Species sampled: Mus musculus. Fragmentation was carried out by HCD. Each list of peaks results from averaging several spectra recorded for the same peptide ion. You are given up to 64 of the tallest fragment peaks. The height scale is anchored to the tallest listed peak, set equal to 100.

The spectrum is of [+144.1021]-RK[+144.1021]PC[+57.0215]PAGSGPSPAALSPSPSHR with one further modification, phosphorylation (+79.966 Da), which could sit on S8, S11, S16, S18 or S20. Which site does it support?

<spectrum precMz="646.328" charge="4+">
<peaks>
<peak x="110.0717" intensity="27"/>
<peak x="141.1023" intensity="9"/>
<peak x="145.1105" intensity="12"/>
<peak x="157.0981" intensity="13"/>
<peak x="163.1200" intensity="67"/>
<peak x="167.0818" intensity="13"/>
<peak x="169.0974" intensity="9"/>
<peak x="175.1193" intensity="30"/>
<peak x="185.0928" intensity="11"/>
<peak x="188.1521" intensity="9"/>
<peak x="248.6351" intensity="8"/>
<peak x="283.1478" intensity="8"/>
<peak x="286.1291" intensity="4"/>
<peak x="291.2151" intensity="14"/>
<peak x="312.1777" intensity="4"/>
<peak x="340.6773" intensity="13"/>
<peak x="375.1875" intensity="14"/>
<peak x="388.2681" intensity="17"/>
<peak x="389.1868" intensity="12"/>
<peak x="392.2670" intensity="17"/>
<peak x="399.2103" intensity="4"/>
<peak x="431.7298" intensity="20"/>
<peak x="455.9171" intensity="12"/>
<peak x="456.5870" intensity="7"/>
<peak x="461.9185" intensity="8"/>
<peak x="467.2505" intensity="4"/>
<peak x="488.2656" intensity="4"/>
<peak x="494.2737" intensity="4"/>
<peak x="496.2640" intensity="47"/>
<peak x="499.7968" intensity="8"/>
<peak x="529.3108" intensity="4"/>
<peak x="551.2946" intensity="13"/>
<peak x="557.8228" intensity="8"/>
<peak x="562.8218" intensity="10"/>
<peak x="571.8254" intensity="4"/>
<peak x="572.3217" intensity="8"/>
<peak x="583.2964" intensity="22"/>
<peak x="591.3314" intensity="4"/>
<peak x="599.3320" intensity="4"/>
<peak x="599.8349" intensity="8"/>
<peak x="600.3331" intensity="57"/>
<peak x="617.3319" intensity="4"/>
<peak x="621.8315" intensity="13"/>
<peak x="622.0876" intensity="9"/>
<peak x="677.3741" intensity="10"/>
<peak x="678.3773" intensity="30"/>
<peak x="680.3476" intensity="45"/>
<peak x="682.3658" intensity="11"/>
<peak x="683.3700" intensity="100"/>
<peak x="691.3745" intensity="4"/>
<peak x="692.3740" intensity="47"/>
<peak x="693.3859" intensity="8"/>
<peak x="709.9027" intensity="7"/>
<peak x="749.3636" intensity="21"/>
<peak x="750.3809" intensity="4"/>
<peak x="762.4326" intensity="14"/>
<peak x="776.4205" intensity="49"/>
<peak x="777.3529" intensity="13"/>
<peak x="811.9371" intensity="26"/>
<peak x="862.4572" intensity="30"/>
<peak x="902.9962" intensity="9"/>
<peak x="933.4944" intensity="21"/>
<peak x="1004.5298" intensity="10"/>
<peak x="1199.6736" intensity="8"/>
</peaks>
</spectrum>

The site of modification is S16; the peptide is [+144.1021]-RK[+144.1021]PC[+57.0215]PAGSGPSPAALS[+79.9663]PSPSHR. On the basis of y6^2 at 340.6773, y5 at 583.2964 and y6 at 680.3476, the site that fits is S16, not S18. It is S16, and not S20, that fits y4 at 496.2640, y5 at 583.2964 and y6 at 680.3476. When tested against b11^2 at 692.3740, b13^2 at 776.4205 and b14^2 at 811.9371, the placement at S16 holds and the placement at S11 does not.

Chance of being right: 0.99
Fragment ions: 110.0717 Imm-H, 141.1023 int(PA-28), 145.1105 intact tag, 157.0981 int(PS-28), 167.0818 int(PS-18), 169.0974 int(PA), 175.1193 y1, 185.0928 int(PS), 248.6351 y4^2, 283.1478 y5-18^2, 312.1777 y2, 340.6773 y6^2, 375.1875 y7-98^2, 399.2103 y3, 431.7298 y8-98^2, 461.9185 b11^3, 467.2505 y9-98^2, 494.2737 b12^3, 496.2640 y4, 499.7968 b6^2, 551.2946 y11-98^2, 562.8218 b8-18^2, 571.8254 b8^2, 583.2964 y5, 591.3314 b9-18^2, 600.3331 b9^2, 621.8315 prec-98^4, 622.0876 prec-98^4 iso1, 680.3476 y6, 683.3700 b11-18^2, 692.3740 b11^2, 749.3636 y7-98, 776.4205 b13^2, 811.9371 b14^2, 862.4572 y8-98, 902.9962 b16-98^2, 933.4944 y9-98, 1004.5298 y10-98